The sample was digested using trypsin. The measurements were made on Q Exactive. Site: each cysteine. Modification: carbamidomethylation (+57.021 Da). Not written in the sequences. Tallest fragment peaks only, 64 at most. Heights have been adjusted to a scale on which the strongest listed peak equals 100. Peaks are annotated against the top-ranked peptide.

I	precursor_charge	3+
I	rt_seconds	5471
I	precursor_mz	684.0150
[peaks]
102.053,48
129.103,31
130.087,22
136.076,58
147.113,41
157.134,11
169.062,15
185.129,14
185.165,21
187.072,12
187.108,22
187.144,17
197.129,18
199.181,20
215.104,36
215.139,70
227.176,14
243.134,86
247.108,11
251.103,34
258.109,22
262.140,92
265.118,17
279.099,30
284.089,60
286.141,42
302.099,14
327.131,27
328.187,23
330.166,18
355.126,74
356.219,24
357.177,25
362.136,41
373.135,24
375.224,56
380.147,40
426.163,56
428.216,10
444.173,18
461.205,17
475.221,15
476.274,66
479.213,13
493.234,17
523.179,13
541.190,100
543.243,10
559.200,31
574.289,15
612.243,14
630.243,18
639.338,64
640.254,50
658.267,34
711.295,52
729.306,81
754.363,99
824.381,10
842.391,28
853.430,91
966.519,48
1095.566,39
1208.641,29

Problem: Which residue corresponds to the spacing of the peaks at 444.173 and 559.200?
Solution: The interval measures 115.027 and matches aspartate (D), residue mass 115.027.

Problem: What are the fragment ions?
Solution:
102.053: a1+
129.103: y1-H2O+
130.087: y1-NH3+
136.076: immonium Y
147.113: y1+
157.134: int. AI-CO
169.062: b2-H2O+
185.129: int. AI
187.072: b2+
187.108: int. DV-CO
187.144: int. TL-CO
197.129: int. TL-H2O
199.181: int. IL-CO
215.104: int. DV
215.139: int. TL
227.176: int. IL
243.134: int. LE
247.108: int. YT-H2O
251.103: int. DY-CO
258.109: int. DAA
262.140: y2+
265.118: int. YT
279.099: int. DY
284.089: b3-H2O+
286.141: int. ADV
302.099: b3+
328.187: int. LVD
330.166: int. TLD
355.126: b4-H2O+
356.219: int. ILE
357.177: int. AADV
362.136: int. DYT-H2O
373.135: b4+
375.224: y3+
380.147: int. DYT
426.163: b5-H2O+
444.173: b5+
476.274: y4+
479.213: int. VDYT
493.234: int. DYTL
541.190: b6-H2O+
559.200: b6+
639.338: y5+
640.254: b7-H2O+
658.267: b7+
711.295: b8-H2O+
729.306: b8+
754.363: y6+
824.381: b9-H2O+
842.391: b9+
853.430: y7+
966.519: y8+
1095.566: y9+
1208.641: y10+

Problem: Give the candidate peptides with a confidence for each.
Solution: EGDAADVAILELVDYTLDK (confidence 0.99)

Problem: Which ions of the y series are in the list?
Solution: y1, y2, y3, y4, y5, y6, y7, y8, y9 and y10.

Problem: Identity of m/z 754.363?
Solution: That's y6+ at m/z 754.363, in other words the last 6 residues (DYTLDK), charge 1+.

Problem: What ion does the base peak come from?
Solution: The ion b6-H2O+ gives the peak at m/z 541.190; it corresponds to the first 6 residues (EGDAAD), charge 1+ after loss of water.

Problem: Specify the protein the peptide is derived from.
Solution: Large ribosomal subunit protein bL17 (rplQ, A0A0B7GXM2, Treponema phagedenis), residues 104 to 122.